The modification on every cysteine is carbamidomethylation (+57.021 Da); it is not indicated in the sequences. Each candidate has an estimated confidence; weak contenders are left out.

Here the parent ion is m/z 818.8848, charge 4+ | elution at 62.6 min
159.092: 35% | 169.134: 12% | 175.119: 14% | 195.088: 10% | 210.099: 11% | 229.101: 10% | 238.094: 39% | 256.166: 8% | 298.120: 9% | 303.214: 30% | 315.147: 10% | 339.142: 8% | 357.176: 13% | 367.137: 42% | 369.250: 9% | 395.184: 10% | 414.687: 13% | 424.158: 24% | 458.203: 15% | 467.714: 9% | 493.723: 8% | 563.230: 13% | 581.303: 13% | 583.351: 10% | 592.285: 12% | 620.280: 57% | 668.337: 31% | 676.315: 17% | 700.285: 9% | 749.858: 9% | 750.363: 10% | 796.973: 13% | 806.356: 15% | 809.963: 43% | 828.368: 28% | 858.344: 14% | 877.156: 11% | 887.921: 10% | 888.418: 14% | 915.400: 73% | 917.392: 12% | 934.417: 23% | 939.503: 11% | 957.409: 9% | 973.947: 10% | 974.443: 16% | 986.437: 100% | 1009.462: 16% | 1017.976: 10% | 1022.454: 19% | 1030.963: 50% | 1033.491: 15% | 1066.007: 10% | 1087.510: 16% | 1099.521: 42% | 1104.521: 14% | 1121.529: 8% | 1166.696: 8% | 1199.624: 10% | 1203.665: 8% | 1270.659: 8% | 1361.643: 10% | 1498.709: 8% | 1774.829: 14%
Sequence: (+43.01)-GHEGPVWQVAWAHPMYGNILASCSYDRK [0.99]
Chemical formula: C146H210N42O41S2; Calculated mass: 3271.5080 Da; Mass error: +0.6 ppm; Share of listed intensity explained: 77%; Bond coverage: 19 of 27; Protein: Protein SEC13 homolog (SEC13, P55735); Position in protein: 55-82; Taxon: Homo sapiens; Precursor neutral mass: 3271.510 Da; Residues the ladder does not order: G1-H2, P5-V6, W11-A12, P14-G17, Y25-D26, R27-K28
Marked peaks: 303.214: y2, 581.303: y4, 668.337: y5, 828.368: y6, 414.687: y6++, 915.400: y7, 458.203: y7++, 986.437: y8, 493.723: y8++, 1099.521: y9, 1774.829: y15, 887.921: y15++, 592.285: y15+++, 238.094: b2, 367.137: b3, 424.158: b4, 620.280: b6, 806.356: b7, 934.417: b8, 467.714: b8++, 1033.491: b9, 1104.521: b10, 1361.643: b12, 1498.709: b13, 749.858: b13++, 973.947: b17++, 1030.963: b18++, 1087.510: b19++, 917.392: b8-NH3, 1022.454: b18-NH3++, 210.099: a2, 339.142: a3, 229.101: int. PM, 315.147: int. WQ, 395.184: int. WAH, 563.230: int. PMYGN, 676.315: int. PMYGNI, 159.092: imm(W), 750.363: b13++ iso1, 888.418: y15++ iso1, 974.443: b17++ iso1

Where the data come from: The origin of the sample is Homo sapiens. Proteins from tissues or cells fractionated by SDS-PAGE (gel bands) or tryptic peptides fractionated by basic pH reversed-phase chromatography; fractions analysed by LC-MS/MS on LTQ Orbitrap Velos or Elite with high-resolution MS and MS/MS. Sample details: clinical group: histologically normal; time: adult; material: CD4+ T cells; extract: basic reversed-phase peptide fractionation; method: basic reversed-phase fractionation, LTQ Orbitrap Elite; fraction: 02. Peptides were produced with trypsin as the protease. Peptide fragmentation: HCD.